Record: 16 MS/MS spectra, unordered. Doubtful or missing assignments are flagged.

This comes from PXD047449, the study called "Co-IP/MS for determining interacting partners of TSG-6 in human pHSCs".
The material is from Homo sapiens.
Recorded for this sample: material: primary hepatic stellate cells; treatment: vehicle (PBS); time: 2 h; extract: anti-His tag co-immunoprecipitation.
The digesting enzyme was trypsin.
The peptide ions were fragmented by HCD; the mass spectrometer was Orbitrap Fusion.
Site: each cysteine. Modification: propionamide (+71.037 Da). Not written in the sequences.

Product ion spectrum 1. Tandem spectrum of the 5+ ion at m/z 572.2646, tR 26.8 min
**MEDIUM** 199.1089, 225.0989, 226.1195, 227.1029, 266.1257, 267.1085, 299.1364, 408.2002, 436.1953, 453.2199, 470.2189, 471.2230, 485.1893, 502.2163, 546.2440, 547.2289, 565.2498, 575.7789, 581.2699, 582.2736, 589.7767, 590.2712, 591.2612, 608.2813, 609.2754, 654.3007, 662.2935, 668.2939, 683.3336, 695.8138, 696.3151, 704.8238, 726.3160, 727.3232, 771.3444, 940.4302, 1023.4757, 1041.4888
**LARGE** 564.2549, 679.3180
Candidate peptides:
#1 KEEDSHTTLHETPTTGNHYPSNHQP (90%)
Peaks accounted for:
199.1089,internal TP
225.0989,internal SH
226.1195,y2-H2O
227.1029,y2-NH3
266.1257,internal HQ
267.1085,internal HE
299.1364,internal PSN
436.1953,internal PSNH
470.2189,b12 3+
471.2230,internal PTTGN
485.1893,b4-NH3
502.2163,b4
564.2549,y5-H2O
581.2699,b10-NH3 2+
589.7767,b10 2+
608.2813,internal PTTGNH
654.3007,b11 2+
662.2935,y6-NH3
668.2939,y12-NH3 2+
679.3180,y6
695.8138,b12-H2O 2+
696.3151,b12-NH3 2+
704.8238,b12 2+
1023.4757,b9-H2O
1041.4888,b9

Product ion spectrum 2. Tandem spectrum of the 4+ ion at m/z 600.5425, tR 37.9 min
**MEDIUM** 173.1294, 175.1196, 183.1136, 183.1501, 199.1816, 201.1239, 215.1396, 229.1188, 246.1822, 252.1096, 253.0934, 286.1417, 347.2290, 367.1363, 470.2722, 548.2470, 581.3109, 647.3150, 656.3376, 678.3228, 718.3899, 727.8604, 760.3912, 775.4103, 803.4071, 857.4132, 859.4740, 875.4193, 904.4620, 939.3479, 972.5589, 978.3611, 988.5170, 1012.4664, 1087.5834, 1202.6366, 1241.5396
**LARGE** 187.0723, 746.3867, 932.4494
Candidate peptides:
#1 GEVVRDFEIIDNHDYSYTVK (90%)
Peaks accounted for:
173.1294,internal TV-CO
183.1136,internal TV-H2O
187.0723,b2
201.1239,internal TV
229.1188,internal EV
246.1822,y2
252.1096,internal NH
253.0934,internal HD
286.1417,b3
347.2290,y3
367.1363,internal DNH
470.2722,internal VVRD
548.2470,internal RDFE
656.3376,b6
760.3912,y6
775.4103,a7
803.4071,b7
857.4132,y7-H2O
875.4193,y7
932.4494,b8
1012.4664,y8
1241.5396,y10

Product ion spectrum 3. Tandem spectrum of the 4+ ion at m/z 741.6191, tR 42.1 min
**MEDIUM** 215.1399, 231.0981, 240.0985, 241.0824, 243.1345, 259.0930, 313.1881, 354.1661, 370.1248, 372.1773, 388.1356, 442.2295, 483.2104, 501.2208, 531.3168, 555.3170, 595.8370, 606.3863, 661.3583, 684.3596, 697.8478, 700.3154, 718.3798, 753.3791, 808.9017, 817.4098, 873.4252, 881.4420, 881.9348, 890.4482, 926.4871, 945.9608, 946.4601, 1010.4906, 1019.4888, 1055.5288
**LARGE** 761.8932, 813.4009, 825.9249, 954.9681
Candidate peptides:
#1 IAQLEEELEEEQSNMELLNDRFRK (99%)
Peaks accounted for:
215.1399,internal LE-CO
231.0981,internal EE-CO
241.0824,internal EE-H2O
243.1345,internal LE
259.0930,internal EE
313.1881,b3
354.1661,internal LEE-H2O
370.1248,internal EEE-H2O
372.1773,internal LEE
388.1356,internal EEE
442.2295,internal AQLE
501.2208,internal LEEE
531.3168,y8 2+
555.3170,b5
595.8370,y9 2+
606.3863,y4
661.3583,y10 2+
684.3596,b6
718.3798,y11 2+
753.3791,y12-NH3 2+
761.8932,y12 2+
813.4009,b7
817.4098,y13-NH3 2+
825.9249,y13 2+
881.4420,y14-H2O 2+
881.9348,y14-NH3 2+
890.4482,y14 2+
926.4871,b8
945.9608,y15-H2O 2+
946.4601,y15-NH3 2+
954.9681,y15 2+
1010.4906,y16-H2O 2+
1019.4888,y16 2+
1055.5288,b9

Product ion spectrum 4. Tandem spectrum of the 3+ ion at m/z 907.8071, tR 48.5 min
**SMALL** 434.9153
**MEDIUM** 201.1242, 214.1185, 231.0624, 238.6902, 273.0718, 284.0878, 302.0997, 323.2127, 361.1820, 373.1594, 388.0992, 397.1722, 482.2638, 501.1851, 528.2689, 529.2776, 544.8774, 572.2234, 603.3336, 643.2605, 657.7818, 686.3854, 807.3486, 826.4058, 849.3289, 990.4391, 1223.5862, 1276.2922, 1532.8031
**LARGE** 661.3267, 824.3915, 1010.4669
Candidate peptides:
#1 EGDLLFTVAKDPIVNVWYSVNGER (90%)
Peaks accounted for:
201.1242,internal TV
214.1185,internal VN
284.0878,b3-H2O
302.0997,b3
361.1820,y3
397.1722,b4-H2O
528.2689,b5
529.2776,b10-NH3 2+
661.3267,y6
824.3915,y7
1010.4669,y8
1223.5862,y10
1532.8031,y13

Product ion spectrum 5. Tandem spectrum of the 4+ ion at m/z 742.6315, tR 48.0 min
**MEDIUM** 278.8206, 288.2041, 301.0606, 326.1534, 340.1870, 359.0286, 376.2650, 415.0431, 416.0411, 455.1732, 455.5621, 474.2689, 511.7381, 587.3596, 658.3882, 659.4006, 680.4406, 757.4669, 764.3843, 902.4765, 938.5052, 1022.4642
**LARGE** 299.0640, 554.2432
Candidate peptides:
#1 DHAMVPLEEAAQEYQEKLQVALGELR (90%)
Peaks accounted for:
288.2041,y2
326.1534,b6 2+
340.1870,internal PLE
455.1732,b4
474.2689,y4
511.7381,b9 2+
554.2432,b5
587.3596,y5
658.3882,y6
757.4669,y7
764.3843,b7
902.4765,y15 2+
1022.4642,b9

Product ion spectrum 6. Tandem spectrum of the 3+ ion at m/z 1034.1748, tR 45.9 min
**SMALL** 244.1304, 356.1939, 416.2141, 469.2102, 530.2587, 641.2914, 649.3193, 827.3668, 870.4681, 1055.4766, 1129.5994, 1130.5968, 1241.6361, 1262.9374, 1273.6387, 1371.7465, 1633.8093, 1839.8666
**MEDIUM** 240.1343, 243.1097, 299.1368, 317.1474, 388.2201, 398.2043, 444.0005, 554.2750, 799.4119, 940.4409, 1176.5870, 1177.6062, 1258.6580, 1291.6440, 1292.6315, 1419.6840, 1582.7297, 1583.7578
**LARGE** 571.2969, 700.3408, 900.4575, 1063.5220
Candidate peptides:
#1 TASGVNQLVDIYEKYQDLYTVEPNNAR (90%)
Peaks accounted for:
243.1097,internal NQ
244.1304,internal SGV
299.1368,b4-H2O
317.1474,b4
356.1939,internal NQL
388.2201,a5
398.2043,b5-H2O
416.2141,b5
530.2587,b6
554.2750,y5-NH3
571.2969,y5
641.2914,b7-NH3
700.3408,y6
799.4119,y7
870.4681,b9
900.4575,y8
1063.5220,y9
1176.5870,y10
1273.6387,y11-H2O
1291.6440,y11
1419.6840,y12
1582.7297,y13
1839.8666,y15

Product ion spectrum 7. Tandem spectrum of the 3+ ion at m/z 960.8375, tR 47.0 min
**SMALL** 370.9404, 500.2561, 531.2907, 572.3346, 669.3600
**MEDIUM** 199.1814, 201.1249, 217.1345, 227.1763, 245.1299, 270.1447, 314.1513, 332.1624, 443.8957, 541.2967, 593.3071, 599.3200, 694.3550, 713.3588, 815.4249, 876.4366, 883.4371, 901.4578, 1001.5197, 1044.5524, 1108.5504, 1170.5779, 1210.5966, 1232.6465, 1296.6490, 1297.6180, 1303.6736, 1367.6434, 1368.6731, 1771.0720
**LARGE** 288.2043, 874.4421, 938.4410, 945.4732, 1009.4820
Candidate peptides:
#1 LIPFSPAVNTSVSTVASTVAPM[Oxidation]YAGDLR (90%)
Peaks accounted for:
199.1814,a2
201.1249,internal TV
217.1345,internal PF-CO
227.1763,b2
245.1299,internal PF
288.2043,y2
314.1513,internal PFS-H2O
332.1624,internal PFS
500.2561,internal PFSPA
531.2907,y5
599.3200,internal PFSPAV
694.3550,y6
874.4421,y8-CH4SO
938.4410,y8
1009.4820,y9
1044.5524,y10-CH4SO
1108.5504,y10
1303.6736,y13-CH4SO

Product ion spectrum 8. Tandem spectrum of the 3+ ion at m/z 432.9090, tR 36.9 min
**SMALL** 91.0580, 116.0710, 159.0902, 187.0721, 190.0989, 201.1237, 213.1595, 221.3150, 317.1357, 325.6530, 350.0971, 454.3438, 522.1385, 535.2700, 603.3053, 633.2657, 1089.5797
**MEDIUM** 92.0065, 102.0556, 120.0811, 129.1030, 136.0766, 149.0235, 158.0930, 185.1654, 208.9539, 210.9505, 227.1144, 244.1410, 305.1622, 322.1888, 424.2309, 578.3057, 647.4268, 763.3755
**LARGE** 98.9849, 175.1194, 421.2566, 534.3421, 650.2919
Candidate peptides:
#1 SRYQDILVFR (99%)
Peaks accounted for:
120.0811,imm F
136.0766,imm Y
158.0930,y1-NH3
175.1194,y1
185.1654,internal LV-CO
213.1595,internal LV
227.1144,b2-NH3
244.1410,b2
305.1622,y2-NH3
317.1357,b5-NH3 2+
322.1888,y2
325.6530,b5 2+
421.2566,y3
534.3421,y4
535.2700,b4
633.2657,b5-NH3
647.4268,y5
650.2919,b5
763.3755,b6

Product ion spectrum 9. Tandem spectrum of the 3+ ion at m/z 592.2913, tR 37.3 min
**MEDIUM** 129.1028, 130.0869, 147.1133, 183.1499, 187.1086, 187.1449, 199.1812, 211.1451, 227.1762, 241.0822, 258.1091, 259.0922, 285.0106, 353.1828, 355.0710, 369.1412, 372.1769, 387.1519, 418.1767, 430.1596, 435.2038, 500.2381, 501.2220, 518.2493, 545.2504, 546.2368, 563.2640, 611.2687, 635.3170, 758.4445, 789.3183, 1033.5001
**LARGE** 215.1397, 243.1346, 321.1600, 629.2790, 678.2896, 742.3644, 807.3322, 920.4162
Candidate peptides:
#1 LEEEQIILEDQNCK (99%)
Peaks accounted for:
129.1028,y1-H2O
130.0869,y1-NH3
147.1133,y1
199.1812,internal II-CO
215.1397,a2
227.1762,internal II
241.0822,internal EE-H2O
243.1346,b2
258.1091,internal EQ
259.0922,internal EE
321.1600,y2
369.1412,internal EEQ-H2O
372.1769,b3
387.1519,internal EEQ
418.1767,y3-NH3
435.2038,y3
500.2381,internal EEQI
501.2220,b4
545.2504,y4-H2O
546.2368,y4-NH3
563.2640,y4
611.2687,b5-H2O
629.2790,b5
678.2896,y5
742.3644,b6
789.3183,y6-H2O
807.3322,y6
920.4162,y7
1033.5001,y8

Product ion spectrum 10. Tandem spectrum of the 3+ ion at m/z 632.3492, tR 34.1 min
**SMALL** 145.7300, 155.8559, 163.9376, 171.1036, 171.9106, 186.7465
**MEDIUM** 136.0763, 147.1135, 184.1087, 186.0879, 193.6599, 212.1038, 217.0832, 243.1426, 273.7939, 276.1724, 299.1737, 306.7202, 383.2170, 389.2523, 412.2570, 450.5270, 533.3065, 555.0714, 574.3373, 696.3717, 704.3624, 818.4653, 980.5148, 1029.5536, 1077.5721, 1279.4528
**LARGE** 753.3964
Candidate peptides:
#1 FKGQILMPNIGYGSNKK (99%)
Peaks accounted for:
136.0763,imm Y
147.1135,y1
184.1087,internal PN-CO
186.0879,internal GQ
212.1038,internal PN
276.1724,b2
299.1737,internal GQI
389.2523,y3
412.2570,internal GQIL
533.3065,y5
574.3373,b5
696.3717,y6
753.3964,y7
818.4653,b7
980.5148,y9
1029.5536,b9
1077.5721,y10

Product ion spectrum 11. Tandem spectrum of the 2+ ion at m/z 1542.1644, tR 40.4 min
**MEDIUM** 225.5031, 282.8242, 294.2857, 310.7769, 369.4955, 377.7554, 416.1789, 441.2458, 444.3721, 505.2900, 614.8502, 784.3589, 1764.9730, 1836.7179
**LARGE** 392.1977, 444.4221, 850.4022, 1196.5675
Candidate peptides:
#1 EGTQASEGYFSQSQEEEFAQSEELCAK (60%)
#2 other (40%)
Peaks accounted for:
392.1977,y3
416.1789,b4
850.4022,y7
1196.5675,y10

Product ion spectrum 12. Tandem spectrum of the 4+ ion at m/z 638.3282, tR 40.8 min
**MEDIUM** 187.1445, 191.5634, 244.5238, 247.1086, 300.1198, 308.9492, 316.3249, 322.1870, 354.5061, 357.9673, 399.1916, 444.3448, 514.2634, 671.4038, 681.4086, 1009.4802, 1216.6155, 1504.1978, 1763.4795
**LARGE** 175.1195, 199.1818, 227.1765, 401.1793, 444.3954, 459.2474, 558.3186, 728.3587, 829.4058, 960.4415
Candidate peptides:
#1 REDIVDTMVFKPSDVM[Oxidation]LVHFR (99%)
Peaks accounted for:
175.1195,y1
300.1198,internal PSD
322.1870,y2
399.1916,internal PSDV
401.1793,b3
459.2474,y3
514.2634,b4
558.3186,y4
671.4038,y5
728.3587,b6
829.4058,b7
960.4415,b8
1216.6155,y10

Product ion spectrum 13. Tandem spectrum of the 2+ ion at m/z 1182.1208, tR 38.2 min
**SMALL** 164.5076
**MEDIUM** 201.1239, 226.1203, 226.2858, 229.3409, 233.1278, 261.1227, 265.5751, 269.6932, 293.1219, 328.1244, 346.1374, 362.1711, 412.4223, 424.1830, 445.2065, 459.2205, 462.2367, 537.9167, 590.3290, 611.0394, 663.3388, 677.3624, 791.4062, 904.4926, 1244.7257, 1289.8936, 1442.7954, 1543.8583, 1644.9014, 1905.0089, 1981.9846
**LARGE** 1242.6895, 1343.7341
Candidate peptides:
#1 LSGSNPYTTVTPQIINSKWEK (99%)
Peaks accounted for:
201.1239,b2
226.1203,internal PQ
233.1278,internal PY-CO
261.1227,internal PY
346.1374,internal SGSN
362.1711,internal PYT
445.2065,y3-NH3
459.2205,b5
462.2367,y3
590.3290,y4
663.3388,internal PYTTVT
677.3624,y5
791.4062,y6
904.4926,y7
1242.6895,y10
1343.7341,y11
1442.7954,y12
1543.8583,y13
1644.9014,y14
1905.0089,y16

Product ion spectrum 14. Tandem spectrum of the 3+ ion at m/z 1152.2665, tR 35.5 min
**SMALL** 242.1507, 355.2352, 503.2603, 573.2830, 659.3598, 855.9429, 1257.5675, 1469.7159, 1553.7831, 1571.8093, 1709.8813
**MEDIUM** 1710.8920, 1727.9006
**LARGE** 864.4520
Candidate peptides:
#1 DQAVQALRMHGLPRPGAQM[Oxidation]LLRQHEEEISK (30%)
#2 DQAVQALRM[Oxidation]HGLPRPGAQMLLRQHEEEISK (30%)
#3 other (40%)
Peaks accounted for under the best match:
855.9429,b16-NH3 2+
864.4520,b16 2+
1709.8813,b16-H2O
1710.8920,b16-NH3
1727.9006,b16

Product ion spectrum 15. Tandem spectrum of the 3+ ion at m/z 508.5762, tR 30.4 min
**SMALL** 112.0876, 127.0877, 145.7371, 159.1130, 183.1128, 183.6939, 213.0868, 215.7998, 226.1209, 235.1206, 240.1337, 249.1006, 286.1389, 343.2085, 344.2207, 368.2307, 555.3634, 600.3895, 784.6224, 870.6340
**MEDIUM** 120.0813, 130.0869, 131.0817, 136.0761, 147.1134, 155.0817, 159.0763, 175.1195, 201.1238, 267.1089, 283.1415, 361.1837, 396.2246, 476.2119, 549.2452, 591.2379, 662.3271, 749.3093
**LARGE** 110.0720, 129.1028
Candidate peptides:
#1 EHPGQLLSADDGER (99%)
Peaks accounted for:
110.0720,imm H
112.0876,imm R-NH3
175.1195,y1
249.1006,b2-H2O
267.1089,b2
283.1415,internal PGQ
361.1837,y3
396.2246,internal PGQL
476.2119,y4
549.2452,b5
591.2379,y5
662.3271,b6
749.3093,y7

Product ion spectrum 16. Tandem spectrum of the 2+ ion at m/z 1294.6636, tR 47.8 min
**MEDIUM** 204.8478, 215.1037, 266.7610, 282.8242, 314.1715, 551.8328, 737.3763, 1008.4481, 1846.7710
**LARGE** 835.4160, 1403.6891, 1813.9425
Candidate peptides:
#1 DVVMTQTPLSLPVSLGDQASISCR (60%)
#2 other (40%)
Peaks accounted for:
215.1037,b2
314.1715,b3
835.4160,y7
1403.6891,y13
1813.9425,y17